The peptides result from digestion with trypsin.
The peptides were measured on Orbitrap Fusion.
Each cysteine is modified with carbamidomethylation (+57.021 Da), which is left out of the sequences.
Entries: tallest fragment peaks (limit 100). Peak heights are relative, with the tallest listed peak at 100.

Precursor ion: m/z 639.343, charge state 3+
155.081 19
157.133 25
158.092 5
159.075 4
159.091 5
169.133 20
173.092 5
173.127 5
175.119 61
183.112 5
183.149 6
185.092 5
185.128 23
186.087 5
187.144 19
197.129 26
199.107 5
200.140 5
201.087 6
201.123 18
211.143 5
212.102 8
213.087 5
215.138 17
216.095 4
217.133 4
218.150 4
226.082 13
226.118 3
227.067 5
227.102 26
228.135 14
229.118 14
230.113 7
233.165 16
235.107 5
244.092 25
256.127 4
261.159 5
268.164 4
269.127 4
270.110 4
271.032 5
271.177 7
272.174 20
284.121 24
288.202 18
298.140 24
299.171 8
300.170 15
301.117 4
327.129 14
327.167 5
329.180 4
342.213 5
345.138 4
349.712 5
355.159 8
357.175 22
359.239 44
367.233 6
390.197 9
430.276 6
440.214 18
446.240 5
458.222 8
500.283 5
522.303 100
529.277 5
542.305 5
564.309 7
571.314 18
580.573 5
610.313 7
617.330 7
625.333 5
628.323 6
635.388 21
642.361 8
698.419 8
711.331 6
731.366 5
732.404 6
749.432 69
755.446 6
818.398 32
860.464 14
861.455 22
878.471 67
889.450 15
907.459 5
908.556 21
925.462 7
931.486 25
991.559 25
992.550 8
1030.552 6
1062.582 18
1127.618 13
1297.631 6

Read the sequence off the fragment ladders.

Since the precursor at m/z 639.343 has charge 3+, its neutral mass is 1915.007 Da.

In the y series, reading runs from the C-terminus and begins at water plus a proton (19.018):
y1 175.119: +156.101 = R
y2 288.202: +113.083 = L/I
y3 359.239: +71.037 = A
y4 522.303: +163.064 = Y
y5 635.388: +113.085 = L/I
y6 749.432: +114.044 = N
y7 878.471: +129.039 = E
y8 991.559: +113.088 = L/I
y9 1062.582: +71.023 = A
Delta (MH+ - last y): 853.43 = an unresolved gap

b ions in order from the N-terminus, measured from a proton (1.007):
b2 229.118: +228.111 = a gap that may be D + L/I, or E + V, or M + P (this step gives no order)
b3 357.175: +128.057 = Q
b4 458.222: +101.047 = T
b5 571.314: +113.092 = L/I
b6 628.323: +57.009 = G
b? 925.462: +297.139 = an unresolved gap

Between the cleavages of b 628.323 and y 1062.582, by the precursor mass: 226.12 = an unresolved gap

What the steps support is (228.111 Da)QTLG(226.12 Da)ALENLYALR; they leave the rest open. L is written for L/I.

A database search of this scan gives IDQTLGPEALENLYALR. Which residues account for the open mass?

The gap of 228.111 is ID, calculated 228.111.
The gap of 226.12 is PE, calculated 226.095.
Whole peptide: calculated 1915.005 Da, measured 1915.007.

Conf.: 0.99
Matched peaks:
522.303	y4
749.432	y6
878.471	y7
175.119	y1
359.239	y3
197.129	int. TL-H2O
227.102	int. PE
157.133	int. AL-CO
244.092	int. DQ
991.559	y8
298.140	int. PEA
284.121	int. GPE
185.128	int. AL
357.175	b3
635.388	y5
187.144	int. TL-CO
155.081	int. GP
1062.582	y9
571.314	b5
288.202	y2
201.123	a2
440.214	b4-H2O
215.138	int. TL
860.464	y7-H2O
327.129	int. DQT-H2O
229.118	b2
228.135	int. NL
212.102	int. QT-H2O
458.222	b4
355.159	int. GPEA
271.177	y2-NH3
925.462	b9
230.113	int. QT
610.313	b6-H2O
732.404	y6-NH3
628.323	b6
201.087	int. EA
200.140	int. NL-CO
907.459	b9-H2O
342.213	y3-NH3
235.107	int. YA
199.107	int. PE-CO
173.092	int. EA-CO
158.092	y1-NH3
345.138	int. DQT
268.164	int. LGP
329.180	a3